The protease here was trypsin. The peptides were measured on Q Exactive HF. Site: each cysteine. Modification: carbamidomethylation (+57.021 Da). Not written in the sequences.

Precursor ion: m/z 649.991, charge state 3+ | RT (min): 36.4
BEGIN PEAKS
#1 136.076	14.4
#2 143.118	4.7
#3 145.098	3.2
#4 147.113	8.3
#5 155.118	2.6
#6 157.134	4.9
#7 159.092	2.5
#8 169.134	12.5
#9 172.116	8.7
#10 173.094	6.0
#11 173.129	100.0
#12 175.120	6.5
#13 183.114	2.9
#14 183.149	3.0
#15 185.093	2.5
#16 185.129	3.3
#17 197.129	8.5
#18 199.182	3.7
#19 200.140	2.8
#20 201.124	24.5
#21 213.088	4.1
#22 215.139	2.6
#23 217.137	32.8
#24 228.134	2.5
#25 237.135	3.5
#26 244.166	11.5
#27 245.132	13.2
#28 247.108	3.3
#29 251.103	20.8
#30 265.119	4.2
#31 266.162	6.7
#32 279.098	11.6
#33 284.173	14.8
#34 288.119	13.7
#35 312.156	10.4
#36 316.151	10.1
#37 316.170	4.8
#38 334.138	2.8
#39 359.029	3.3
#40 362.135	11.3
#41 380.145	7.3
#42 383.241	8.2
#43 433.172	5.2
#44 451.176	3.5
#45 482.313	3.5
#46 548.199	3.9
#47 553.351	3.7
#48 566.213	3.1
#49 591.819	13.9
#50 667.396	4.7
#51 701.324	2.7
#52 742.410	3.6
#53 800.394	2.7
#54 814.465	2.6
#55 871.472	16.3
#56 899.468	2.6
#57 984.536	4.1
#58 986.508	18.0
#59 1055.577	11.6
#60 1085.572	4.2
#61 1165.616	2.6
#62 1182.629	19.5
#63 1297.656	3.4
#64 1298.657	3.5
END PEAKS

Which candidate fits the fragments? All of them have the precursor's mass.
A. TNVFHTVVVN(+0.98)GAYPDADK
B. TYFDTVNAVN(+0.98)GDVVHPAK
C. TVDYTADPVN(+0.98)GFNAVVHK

Answer C: TVDYTADPVN(+0.98)GFNAVVHK. Number of matched b and y ions: 1 for A, 2 for B and 15 for C.

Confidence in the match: 0.99
Assigned peaks:
y1: 147.113
y2: 284.173
y3: 383.241
y4: 482.313
y5: 553.351
y6: 667.396
y7: 814.465
y8: 871.472
y9: 986.508
y10: 1085.572
y11: 1182.629
y11^2: 591.819
y12: 1297.656
b2: 201.124
b3: 316.151
y2-H2O: 266.162
b2-H2O: 183.114
a2: 173.129
int. TA-CO: 145.098
int. PV-CO: 169.134
int. TA: 173.094
int. DP-CO: 185.093
int. PV: 197.129
int. DP: 213.088
int. VH: 237.135
int. YT-H2O: 247.108
int. DY-CO: 251.103
int. YT: 265.119
int. DY: 279.098
int. TAD: 288.119
int. DPV: 312.156
int. DYT-H2O: 362.135
int. DYT: 380.145
immonium Y: 136.076
y12+i: 1298.657